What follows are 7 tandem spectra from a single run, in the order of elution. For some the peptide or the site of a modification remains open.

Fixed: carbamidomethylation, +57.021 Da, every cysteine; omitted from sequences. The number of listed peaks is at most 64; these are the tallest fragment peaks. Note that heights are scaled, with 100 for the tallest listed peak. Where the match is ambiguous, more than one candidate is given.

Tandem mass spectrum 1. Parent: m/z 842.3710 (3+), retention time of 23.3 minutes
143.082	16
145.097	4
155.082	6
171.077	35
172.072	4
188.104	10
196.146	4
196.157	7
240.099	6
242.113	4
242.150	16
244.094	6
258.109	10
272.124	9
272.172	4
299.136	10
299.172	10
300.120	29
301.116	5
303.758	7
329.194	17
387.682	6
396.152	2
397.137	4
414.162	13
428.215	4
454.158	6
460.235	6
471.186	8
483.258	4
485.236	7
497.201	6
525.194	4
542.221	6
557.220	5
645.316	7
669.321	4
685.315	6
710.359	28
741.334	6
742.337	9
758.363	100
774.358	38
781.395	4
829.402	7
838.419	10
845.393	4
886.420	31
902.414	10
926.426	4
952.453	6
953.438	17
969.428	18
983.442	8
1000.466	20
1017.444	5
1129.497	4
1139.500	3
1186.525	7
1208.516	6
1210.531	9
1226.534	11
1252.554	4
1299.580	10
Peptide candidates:
1. GDAGP[Oxidation]AGP[Oxidation]KGEP[Oxidation]GSP[Oxidation]GENGAP[Oxidation]GQMGPR	0.75
Peak annotations:
mz,ion
143.082,GP[Oxidation]-CO internal
155.082,GP internal
171.077,GP[Oxidation] internal
172.072,NG internal
240.099,P[Oxidation]GS-H2O internal
242.113,AGP[Oxidation] internal
242.150,P[Oxidation]K internal
244.094,b3+
258.109,P[Oxidation]GS internal
272.172,y2+
299.136,P[Oxidation]GQ internal
299.172,GP[Oxidation]K internal
300.120,GEP[Oxidation] internal
301.116,b4+
329.194,y3+
396.152,b5-H2O+
414.162,b5+
428.215,P[Oxidation]KGE internal
460.235,y4+
471.186,P[Oxidation]GENG internal
483.258,P[Oxidation]AGP[Oxidation]K internal
542.221,b7+
557.220,P[Oxidation]GSP[Oxidation]GE internal
645.316,y6+
741.334,y7-NH3+
758.363,y7+
829.402,y8+
886.420,y9+
969.428,b11+
983.442,y10-NH3+
1000.466,y10+
1129.497,y11+
1139.500,b13+
1186.525,y12+
1208.516,b14-H2O+
1226.534,b14+
1299.580,y13+

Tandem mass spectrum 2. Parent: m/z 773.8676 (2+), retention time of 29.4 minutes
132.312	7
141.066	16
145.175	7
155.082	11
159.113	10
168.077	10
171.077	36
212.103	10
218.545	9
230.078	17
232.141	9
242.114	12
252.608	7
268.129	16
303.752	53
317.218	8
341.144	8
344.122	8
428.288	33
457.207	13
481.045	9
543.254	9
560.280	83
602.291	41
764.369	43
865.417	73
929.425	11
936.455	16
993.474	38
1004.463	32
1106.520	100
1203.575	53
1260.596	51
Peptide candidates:
1. GTQGPP[Oxidation]GATGFP[Oxidation]GSAGR	0.75
Peak annotations:
mz,ion
141.066,b2-H2O+
155.082,GP internal
171.077,P[Oxidation]G internal
232.141,y2+
242.114,P[Oxidation]GA internal
268.129,GPP[Oxidation] internal
543.254,y6-NH3+
560.280,y6+
602.291,y13++
764.369,y8+
865.417,y9+
936.455,y10+
993.474,y11+
1106.520,y12+
1203.575,y13+
1260.596,y14+

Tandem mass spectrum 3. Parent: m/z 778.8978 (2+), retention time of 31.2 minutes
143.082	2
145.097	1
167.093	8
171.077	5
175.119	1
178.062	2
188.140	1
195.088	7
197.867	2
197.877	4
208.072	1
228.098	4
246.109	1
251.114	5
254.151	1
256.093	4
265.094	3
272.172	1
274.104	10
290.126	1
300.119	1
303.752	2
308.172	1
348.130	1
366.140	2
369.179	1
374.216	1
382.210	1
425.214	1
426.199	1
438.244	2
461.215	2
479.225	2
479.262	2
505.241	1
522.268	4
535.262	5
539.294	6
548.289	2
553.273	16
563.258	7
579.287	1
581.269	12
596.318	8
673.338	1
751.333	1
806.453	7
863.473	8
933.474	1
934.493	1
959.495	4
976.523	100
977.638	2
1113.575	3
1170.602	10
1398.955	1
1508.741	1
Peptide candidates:
1. DGTLGHP[Oxidation]GPIGPP[Oxidation]GPR	0.75
Peak annotations:
mz,ion
143.082,P[Oxidation]G-CO internal
167.093,GH-CO internal
171.077,P[Oxidation]G internal
175.119,y1+
195.088,GH internal
246.109,a3+
251.114,HP[Oxidation] internal
256.093,b3-H2O+
272.172,y2+
274.104,b3+
308.172,LGH internal
369.179,b4-H2O+
425.214,y4-NH3+
426.199,b5-H2O+
522.268,y5-NH3+
539.294,y5+
553.273,a6+
563.258,b6-H2O+
579.287,y6-NH3+
581.269,b6+
596.318,y6+
751.333,b8+
806.453,y8+
863.473,y9+
959.495,y10-NH3+
976.523,y10+
1113.575,y11+
1170.602,y12+

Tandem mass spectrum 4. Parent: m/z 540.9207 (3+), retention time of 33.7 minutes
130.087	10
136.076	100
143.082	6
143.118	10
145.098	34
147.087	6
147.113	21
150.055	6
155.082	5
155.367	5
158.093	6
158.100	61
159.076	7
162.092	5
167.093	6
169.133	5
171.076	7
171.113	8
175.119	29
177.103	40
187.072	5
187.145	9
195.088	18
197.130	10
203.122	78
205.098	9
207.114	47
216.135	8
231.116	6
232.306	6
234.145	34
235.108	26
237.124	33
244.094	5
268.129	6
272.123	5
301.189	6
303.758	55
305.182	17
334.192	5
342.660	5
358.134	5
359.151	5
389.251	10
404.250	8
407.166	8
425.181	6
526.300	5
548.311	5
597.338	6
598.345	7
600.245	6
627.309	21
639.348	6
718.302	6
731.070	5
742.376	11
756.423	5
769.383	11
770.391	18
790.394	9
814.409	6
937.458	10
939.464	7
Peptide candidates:
1. MVEEGHFAAEDVASK as its M+1 isotope	0.99
Modified residues: none; Elemental formula: C69H106N18O25S; Calculated mass: 1618.7297 Da; Species: Equus caballus; Stretches of unproven order: M1-V2, E3-H6, A8-D11
Peak annotations:
mz,ion
130.087,y1-NH3+
147.113,y1+
203.122,a2+
216.135,y2-H2O+
231.116,b2+
234.145,y2+
272.123,AAE internal
305.182,y3+
404.250,y4+
790.394,y8+
937.458,y9+

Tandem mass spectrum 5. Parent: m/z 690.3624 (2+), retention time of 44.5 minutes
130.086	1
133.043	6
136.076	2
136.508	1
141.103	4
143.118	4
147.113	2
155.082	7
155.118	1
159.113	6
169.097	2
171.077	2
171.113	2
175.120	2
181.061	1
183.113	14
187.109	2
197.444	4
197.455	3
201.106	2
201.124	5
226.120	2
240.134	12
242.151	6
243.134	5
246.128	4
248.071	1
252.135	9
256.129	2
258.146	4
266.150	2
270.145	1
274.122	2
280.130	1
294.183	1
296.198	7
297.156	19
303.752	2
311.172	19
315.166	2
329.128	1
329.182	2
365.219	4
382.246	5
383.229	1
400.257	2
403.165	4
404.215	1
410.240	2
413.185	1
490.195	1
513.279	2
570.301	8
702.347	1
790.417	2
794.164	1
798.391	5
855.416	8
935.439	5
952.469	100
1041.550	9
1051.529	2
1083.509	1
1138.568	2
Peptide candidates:
1. AGISVPGPMGPSGPR	0.99
Modified residues: none; Elemental formula: C59H98N18O18S; Calculated mass: 1378.7027 Da; Mass error: +5.5 ppm; Species: Equus caballus; Cleavage: one end was not made by the enzyme; Stretches of unproven order: A1-I3, P8-M9, P11-S12, G13-P14
Peak annotations:
mz,ion
143.118,GI-CO internal
155.082,PG internal
159.113,SV-CO internal
169.097,SV-H2O internal
171.113,GI internal
175.120,y1+
183.113,IS-H2O internal
187.109,SV internal
201.124,IS internal
240.134,GIS-H2O internal
242.151,b3+
252.135,PGP internal
258.146,GIS internal
311.172,b4-H2O+
329.182,b4+
410.240,b5-H2O+
513.279,y5+
570.301,y6+
798.391,y8+
855.416,y9+
935.439,y10-NH3+
952.469,y10+
1051.529,b12+
1138.568,y12+

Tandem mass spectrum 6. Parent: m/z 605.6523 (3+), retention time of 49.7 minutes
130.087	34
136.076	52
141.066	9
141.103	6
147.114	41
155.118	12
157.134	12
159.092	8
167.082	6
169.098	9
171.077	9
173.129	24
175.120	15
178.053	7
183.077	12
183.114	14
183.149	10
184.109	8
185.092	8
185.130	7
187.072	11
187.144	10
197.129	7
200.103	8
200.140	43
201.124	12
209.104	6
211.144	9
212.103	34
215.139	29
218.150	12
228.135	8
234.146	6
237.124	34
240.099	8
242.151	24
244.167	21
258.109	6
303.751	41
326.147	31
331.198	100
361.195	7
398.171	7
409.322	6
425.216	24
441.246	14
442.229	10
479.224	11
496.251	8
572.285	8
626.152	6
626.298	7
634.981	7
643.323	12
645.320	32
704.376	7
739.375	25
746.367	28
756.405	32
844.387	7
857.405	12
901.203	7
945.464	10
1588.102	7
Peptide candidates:
1. FPNNVALIAQTGEQPSK as its M+1 isotope	0.90
Modified residues: none; Elemental formula: C80H128N22O26; Calculated mass: 1812.9370 Da; Species: Equus caballus; Stretches of unproven order: F1-V5, A9-Q10, G12-Q14
Peak annotations:
mz,ion
130.087,y1-NH3+
147.114,y1+
234.146,y2+
326.147,PNN internal
331.198,y3+
425.216,PNNV internal
441.246,y4-H2O+
442.229,y4-NH3+
496.251,PNNVA internal
572.285,b5+
626.298,b6-NH3+
643.323,b6+
645.320,y6+
739.375,b7-NH3+
746.367,y7+
756.405,b7+
857.405,y8-NH3+
945.464,y9+

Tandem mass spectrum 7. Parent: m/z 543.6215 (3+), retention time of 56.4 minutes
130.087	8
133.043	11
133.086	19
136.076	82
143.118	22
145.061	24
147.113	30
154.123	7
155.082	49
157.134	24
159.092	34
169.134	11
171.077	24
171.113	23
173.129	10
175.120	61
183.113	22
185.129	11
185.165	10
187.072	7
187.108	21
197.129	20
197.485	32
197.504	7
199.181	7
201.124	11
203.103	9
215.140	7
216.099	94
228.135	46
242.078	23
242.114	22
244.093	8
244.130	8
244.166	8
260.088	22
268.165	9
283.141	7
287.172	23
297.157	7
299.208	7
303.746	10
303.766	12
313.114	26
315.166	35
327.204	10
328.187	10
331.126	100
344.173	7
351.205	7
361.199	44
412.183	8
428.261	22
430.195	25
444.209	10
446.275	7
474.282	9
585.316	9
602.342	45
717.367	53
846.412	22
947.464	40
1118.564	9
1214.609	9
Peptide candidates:
1. AGVVSPGLTEDQLWR as its M+1 isotope	0.99
Modified residues: none; Elemental formula: C72H114N20O23; Calculated mass: 1626.8366 Da; Species: Equus caballus; Stretches of unproven order: A1-V3, P6-L8
Peak annotations:
mz,ion
159.092,Imm-W
175.120,y1+
228.135,b3+
242.114,SPG internal
268.165,PGL internal
299.208,a4+
327.204,b4+
344.173,y2-NH3+
361.199,y2+
474.282,y3+
585.316,y4-NH3+
602.342,y4+
717.367,y5+
846.412,y6+
947.464,y7+
1214.609,y10+

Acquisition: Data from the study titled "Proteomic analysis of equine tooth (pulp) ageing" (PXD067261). The biological source of the sample is Equus caballus. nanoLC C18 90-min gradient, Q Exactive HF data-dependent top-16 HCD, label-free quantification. Conditions of this sample: material: dental pulp of cheek tooth; extract: guanidine hydrochloride extract. Proteolytic enzyme: trypsin. Spectra from Q Exactive HF.